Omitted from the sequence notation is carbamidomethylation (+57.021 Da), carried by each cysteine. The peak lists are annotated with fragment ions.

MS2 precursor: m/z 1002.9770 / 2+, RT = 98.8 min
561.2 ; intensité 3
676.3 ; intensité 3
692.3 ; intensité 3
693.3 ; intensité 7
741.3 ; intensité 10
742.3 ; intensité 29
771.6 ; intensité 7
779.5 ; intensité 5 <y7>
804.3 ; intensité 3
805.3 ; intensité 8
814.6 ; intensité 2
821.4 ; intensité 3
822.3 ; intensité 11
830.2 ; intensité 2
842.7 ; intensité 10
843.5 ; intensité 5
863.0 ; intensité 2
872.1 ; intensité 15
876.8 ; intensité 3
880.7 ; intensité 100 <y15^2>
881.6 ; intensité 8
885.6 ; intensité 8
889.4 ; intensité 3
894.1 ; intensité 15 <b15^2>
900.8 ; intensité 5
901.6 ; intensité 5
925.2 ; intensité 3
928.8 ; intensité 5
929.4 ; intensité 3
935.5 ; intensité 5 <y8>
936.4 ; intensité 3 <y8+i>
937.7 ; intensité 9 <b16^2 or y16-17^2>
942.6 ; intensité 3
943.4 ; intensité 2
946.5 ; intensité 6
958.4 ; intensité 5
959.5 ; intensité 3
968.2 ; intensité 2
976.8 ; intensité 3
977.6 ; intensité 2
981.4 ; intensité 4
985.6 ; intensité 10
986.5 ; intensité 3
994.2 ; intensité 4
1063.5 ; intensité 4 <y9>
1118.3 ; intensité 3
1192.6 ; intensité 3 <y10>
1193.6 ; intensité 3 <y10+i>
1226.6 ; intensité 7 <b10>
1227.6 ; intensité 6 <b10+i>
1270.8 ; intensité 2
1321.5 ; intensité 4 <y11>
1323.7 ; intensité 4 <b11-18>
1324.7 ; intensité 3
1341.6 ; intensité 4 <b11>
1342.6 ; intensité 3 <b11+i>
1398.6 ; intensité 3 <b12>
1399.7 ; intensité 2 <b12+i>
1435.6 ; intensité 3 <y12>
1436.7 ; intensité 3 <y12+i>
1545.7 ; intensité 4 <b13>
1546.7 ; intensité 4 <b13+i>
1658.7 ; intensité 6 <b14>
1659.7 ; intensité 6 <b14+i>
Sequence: NMPNLNEEQRN(deam)GFIQSL - 0.98
Modified residues: deamidation on N11 | Calculated monoisotopic mass: 2003.9371 Da | Mass error: +1.2 ppm | Matched intensity: 48% | Bonds covered: 12 of 16 | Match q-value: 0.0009 | Species: Staphylococcus aureus | Order not shown by the fragments: N1-M2, P3-L5, S16-L17

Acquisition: organism=Homo sapiens. Sample conditions: method: Orbitrap Fusion Lumos, chymotrypsin digest, CID. Digestion enzyme: chymotrypsin. Fragmentation method: CID. Fragment m/z values are accurate only to about 0.5.